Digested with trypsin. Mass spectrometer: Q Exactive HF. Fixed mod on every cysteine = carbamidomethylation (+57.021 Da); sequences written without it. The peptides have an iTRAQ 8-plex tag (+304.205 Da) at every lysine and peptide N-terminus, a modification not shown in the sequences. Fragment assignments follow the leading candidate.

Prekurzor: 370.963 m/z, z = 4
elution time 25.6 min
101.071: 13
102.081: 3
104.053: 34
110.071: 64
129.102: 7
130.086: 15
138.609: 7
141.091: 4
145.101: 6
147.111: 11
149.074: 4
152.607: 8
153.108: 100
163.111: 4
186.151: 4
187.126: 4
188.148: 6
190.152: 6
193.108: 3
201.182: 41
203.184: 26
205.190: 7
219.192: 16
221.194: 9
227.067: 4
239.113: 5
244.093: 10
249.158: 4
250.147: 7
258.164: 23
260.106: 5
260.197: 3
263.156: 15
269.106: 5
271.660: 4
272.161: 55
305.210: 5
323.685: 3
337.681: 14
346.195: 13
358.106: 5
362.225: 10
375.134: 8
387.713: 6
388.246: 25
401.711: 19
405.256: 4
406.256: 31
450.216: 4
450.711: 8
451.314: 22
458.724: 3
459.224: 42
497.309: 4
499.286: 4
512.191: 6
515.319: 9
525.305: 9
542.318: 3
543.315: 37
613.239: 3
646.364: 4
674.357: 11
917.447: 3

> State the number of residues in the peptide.
Peptide length = 7 residues.

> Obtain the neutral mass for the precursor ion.
In daltons, 1479.823, from (m/z − 1.00728) × 4.

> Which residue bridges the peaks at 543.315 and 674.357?
Subtraction gives 131.042, which matches the residue mass of methionine (M) (131.040).

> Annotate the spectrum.
451.314	y1 +K
406.256	b1 +T
543.315	b2 +H
272.161	b2^2+
674.357	b3 +M
337.681	b3^2+
401.711	b4^2+ +Q
917.447	b5 +D
459.224	b5^2+
525.305	b2-H2O
263.156	b2-H2O^2+
450.216	b5-H2O^2+
450.711	b5-NH3^2+
515.319	a2
646.364	a3
244.093	internal QD
260.106	internal MQ
269.106	internal HM
375.134	internal MQD
512.191	internal HMQD
101.071	imm. Q
104.053	imm. M
110.071	imm. H
305.210	cleaved tag

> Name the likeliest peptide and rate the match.
THMQDLK, 0.99

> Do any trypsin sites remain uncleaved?
Zero.

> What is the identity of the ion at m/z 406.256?
The ion b1 accounts for m/z 406.256: the first residue (T), charge 1+.

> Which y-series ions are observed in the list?
y1.